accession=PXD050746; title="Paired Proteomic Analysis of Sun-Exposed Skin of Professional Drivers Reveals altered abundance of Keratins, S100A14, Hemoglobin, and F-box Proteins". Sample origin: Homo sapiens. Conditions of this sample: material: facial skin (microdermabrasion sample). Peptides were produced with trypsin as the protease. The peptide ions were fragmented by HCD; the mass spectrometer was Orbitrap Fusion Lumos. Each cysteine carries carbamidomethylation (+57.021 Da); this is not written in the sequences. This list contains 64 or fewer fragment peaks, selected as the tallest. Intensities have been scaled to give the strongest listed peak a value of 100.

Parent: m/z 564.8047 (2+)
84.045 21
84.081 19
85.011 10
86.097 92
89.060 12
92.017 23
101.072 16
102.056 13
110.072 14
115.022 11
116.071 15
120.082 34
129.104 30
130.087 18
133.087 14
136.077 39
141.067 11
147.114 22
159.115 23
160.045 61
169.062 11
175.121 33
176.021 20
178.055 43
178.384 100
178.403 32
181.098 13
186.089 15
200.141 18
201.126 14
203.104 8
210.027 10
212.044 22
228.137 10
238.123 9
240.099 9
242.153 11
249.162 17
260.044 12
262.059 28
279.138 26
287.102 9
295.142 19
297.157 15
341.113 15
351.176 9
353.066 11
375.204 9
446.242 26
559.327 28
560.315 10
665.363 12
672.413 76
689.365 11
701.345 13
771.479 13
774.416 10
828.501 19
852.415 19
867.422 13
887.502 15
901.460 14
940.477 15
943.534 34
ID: ANDGVLLAAER
Estimated confidence: confident, 99%
Not ruled out: none found
Mods: none
Formula: C47H81N15O17
Calculated monoisotopic mass: 1127.5935 Da
Precursor mass error: +1.2 ppm
Protein match: Proteasome subunit alpha type-4 (PSMA4, P25789)
Location: 39-49
Termini: one end was not made by the enzyme
Stretches of unproven order: A1-N2, A9-E10
Assignments:
84.045 21 imm. E-H2O
84.081 19 ?
85.011 10 ?
86.097 92 imm. L/I
89.060 12 ?
92.017 23 ?
101.072 16 ?
102.056 13 imm. E
110.072 14 ?
115.022 11 ?
116.071 15 ?
120.082 34 ?
129.104 30 ?
130.087 18 ?
133.087 14 ?
136.077 39 ?
141.067 11 ?
147.114 22 ?
159.115 23 ?
160.045 61 ?
169.062 11 b2-NH3
175.121 33 y1
176.021 20 ?
178.055 43 ?
178.384 100 ?
178.403 32 ?
181.098 13 ?
186.089 15 b2
200.141 18 ?
201.126 14 ?
203.104 8 ?
210.027 10 ?
212.044 22 ?
228.137 10 ?
238.123 9 ?
240.099 9 ?
242.153 11 ?
249.162 17 ?
260.044 12 ?
262.059 28 ?
279.138 26 ?
287.102 9 int. NDG
295.142 19 ?
297.157 15 ?
341.113 15 b4-NH3
351.176 9 ?
353.066 11 ?
375.204 9 y3
446.242 26 y4
559.327 28 y5
560.315 10 ?
665.363 12 b7-H2O
672.413 76 y6
689.365 11 ?
701.345 13 ?
771.479 13 y7
774.416 10 ?
828.501 19 y8
852.415 19 ?
867.422 13 ?
887.502 15 ?
901.460 14 ?
940.477 15 ?
943.534 34 y9